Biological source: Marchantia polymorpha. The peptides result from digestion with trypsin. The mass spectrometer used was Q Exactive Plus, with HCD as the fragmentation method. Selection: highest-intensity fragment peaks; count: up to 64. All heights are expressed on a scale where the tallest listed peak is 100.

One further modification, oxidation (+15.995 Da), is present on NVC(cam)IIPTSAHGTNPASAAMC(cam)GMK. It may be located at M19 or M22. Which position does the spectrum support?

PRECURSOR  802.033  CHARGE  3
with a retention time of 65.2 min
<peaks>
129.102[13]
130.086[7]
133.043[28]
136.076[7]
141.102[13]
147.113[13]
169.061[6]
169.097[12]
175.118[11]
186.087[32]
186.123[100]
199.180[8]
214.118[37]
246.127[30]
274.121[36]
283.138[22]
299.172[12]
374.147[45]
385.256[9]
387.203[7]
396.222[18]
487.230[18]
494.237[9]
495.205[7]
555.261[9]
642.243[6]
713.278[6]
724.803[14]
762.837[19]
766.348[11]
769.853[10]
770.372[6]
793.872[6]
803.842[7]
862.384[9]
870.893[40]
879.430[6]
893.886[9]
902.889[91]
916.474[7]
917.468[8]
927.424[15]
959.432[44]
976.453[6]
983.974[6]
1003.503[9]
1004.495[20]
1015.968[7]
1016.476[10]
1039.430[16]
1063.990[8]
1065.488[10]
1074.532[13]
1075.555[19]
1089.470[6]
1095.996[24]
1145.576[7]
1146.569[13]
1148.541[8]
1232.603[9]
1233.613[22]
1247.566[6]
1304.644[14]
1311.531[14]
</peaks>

The modification is placed on M19, which gives NVC(cam)IIPTSAHGTNPASAAM(ox)C(cam)GMK. Placement on M19 fits y4 at 495.205 and b21^2+ at 1063.990; placement on M22 does not.

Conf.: 0.98
Interpreted peaks: y1-H2O at 129.10; y1-NH3 at 130.09; imm. C(cam) at 133.04; internal PA-CO at 141.10; y1 at 147.11; internal PA at 169.10; a2 at 186.12; b2 at 214.12; internal C(cam)I-CO at 246.13; internal C(cam)I at 274.12; internal NPA at 283.14; b3 at 374.15; internal C(cam)II at 387.20; b4 at 487.23; internal PTSAH at 494.24; y4 at 495.21; y5 at 642.24; y6 at 713.28; y14^2+ at 724.80; y16^2+ at 803.84; y18-CH4SO^2+ at 870.89; y18-H2O^2+ at 893.89; y18^2+ at 902.89; y19^2+ at 959.43; y20-CH4SO^2+ at 983.97; y20^2+ at 1015.97; y20^2+ 13C at 1016.48; y10 at 1039.43; b21^2+ at 1063.99; b10-H2O at 1075.56; y21^2+ at 1096.00; b12-H2O at 1233.61; y13 at 1311.53